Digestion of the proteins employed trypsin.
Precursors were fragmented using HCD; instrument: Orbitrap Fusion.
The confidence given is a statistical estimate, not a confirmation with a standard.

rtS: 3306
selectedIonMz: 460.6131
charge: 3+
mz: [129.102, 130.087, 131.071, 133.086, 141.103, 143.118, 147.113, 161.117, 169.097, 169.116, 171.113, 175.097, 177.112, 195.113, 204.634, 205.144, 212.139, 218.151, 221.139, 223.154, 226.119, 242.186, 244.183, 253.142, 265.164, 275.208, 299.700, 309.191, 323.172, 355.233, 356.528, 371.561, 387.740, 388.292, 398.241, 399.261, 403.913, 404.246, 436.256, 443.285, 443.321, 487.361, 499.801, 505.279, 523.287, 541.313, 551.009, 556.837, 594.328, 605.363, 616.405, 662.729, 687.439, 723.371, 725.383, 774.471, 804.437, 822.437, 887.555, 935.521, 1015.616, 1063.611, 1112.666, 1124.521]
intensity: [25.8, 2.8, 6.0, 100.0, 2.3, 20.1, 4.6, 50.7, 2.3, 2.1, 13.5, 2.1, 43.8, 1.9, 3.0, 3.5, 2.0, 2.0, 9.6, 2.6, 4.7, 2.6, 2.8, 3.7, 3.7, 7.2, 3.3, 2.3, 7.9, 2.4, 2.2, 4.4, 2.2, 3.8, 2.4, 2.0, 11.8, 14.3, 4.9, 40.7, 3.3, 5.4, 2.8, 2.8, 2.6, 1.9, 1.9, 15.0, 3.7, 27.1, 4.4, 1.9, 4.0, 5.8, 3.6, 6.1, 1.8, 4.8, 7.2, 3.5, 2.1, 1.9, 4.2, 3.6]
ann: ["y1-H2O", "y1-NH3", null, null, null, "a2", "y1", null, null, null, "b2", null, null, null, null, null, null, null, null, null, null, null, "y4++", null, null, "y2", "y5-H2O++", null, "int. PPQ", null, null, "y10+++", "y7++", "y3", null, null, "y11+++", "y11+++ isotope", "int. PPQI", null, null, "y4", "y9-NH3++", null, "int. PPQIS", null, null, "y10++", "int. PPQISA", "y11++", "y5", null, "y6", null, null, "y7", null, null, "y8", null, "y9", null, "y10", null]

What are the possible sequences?
VAPPQISAEVLKK
Chance of being right: 99%
Other contenders: none in contention